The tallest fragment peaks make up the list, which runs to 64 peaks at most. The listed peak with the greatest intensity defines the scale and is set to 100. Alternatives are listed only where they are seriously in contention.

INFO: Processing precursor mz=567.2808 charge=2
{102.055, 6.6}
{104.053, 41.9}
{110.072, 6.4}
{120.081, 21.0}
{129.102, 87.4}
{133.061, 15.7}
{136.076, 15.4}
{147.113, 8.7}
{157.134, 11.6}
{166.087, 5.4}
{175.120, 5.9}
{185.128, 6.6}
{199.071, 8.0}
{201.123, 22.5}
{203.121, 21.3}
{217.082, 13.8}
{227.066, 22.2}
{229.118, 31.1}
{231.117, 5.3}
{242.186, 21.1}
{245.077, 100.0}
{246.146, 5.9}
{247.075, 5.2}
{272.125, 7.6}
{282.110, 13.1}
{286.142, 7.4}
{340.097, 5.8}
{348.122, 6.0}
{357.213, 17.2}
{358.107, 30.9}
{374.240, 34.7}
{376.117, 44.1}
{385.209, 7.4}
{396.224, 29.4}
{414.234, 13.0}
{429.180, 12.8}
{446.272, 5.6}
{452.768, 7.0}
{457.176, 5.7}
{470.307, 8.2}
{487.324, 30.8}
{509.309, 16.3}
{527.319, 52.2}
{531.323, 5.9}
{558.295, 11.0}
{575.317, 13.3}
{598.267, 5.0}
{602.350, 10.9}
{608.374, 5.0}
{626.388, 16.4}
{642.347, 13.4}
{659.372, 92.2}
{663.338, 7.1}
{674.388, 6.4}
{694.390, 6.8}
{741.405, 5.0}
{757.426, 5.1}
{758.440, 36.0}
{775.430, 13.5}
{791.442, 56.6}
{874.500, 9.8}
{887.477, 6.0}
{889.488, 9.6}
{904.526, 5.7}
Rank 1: EDMVGDIKLN - 99%
Calculated monoisotopic mass: 1132.5434 Da; Mass error: +3.2 ppm; From protein: ATP synthase subunit b (atpF, F0RHV3); Protein's organism: Cellulophaga lytica; Termini: one end was not made by the enzyme; Stretches of unproven order: E1-D2
Fragment ions:
b2: 245.077
y6: 659.372
b3: 376.117
imm. M: 104.053
y7: 758.440
y3: 374.240
y2-NH3: 229.118
b3-H2O: 358.107
y4: 487.324
b2-H2O: 227.066
int(MV-CO): 203.121
int(IK): 242.186
y3-NH3: 357.213
y1: 133.061
a2: 217.082
y6-NH3: 642.347
int(GDIK): 414.234
y5: 602.350
y8: 889.488
int(VGD): 272.125
int(GDI): 286.142
int(VGDI): 385.209
a1: 102.055
a3: 348.122
y2: 246.146
b4-H2O: 457.176
int(MV): 231.117
int(DM): 247.075

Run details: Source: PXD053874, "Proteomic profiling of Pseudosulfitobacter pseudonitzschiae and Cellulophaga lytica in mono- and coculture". Species listed for the study: Cellulophaga lytica and Pseudosulfitobacter pseudonitzschiae. Sample conditions: material: cells from agar colonies; medium: RMAR agar (1.2% agar). Cleaved with trypsin. Fragmentation was carried out by HCD, with Orbitrap Exploris 480 as the instrument.